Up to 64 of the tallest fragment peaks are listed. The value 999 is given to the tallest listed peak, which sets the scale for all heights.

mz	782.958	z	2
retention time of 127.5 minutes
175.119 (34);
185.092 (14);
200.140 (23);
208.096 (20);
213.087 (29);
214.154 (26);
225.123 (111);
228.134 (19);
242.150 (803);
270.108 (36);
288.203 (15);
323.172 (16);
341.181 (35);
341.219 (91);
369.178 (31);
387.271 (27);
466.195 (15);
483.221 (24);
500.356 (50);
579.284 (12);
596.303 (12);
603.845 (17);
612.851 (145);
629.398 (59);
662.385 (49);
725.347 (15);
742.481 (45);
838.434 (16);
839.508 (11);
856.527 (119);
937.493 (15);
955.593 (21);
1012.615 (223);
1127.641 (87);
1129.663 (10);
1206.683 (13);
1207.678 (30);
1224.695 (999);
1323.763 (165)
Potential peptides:
1. IQVPDGVNIEIVLR, probability 99%
Chemical formula: C70H121N19O21
Theoretical neutral mass: 1563.8984 Da
Share of listed intensity explained: 95%
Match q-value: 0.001
Observed mass: 1563.901 Da
Stretches of unproven order: I1-Q2
Peak assignments:
- y11, 1224.695
- b2, 242.150
- y9, 1012.615
- y12, 1323.763
- y11 2+, 612.851
- y7, 856.527
- b2-NH3, 225.123
- b3, 341.219
- y10, 1127.641
- y5, 629.398
- y4, 500.356
- y12 2+, 662.385
- y6, 742.481
- int PDG, 270.108
- y1, 175.119
- int VPDG, 369.178
- y11-NH3, 1207.678
- int PD, 213.087
- y3, 387.271
- a2, 214.154
- int PDGVN, 483.221
- int QV-CO, 200.140
- y8, 955.593
- int QV, 228.134
- y11-H2O 2+, 603.845
- y2, 288.203
- int PD-CO, 185.092
- y11-H2O, 1206.683
- int PDGVNI, 596.303

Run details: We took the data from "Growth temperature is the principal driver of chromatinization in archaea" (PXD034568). Experimental condition: organism: Methanomassiliicoccus luminyensis; strain: DSM 25720; material: cells; extract: whole cell extract; time: 10 days growth. Digestion enzyme: trypsin. Note that the data were acquired on Q Exactive with HCD fragmentation.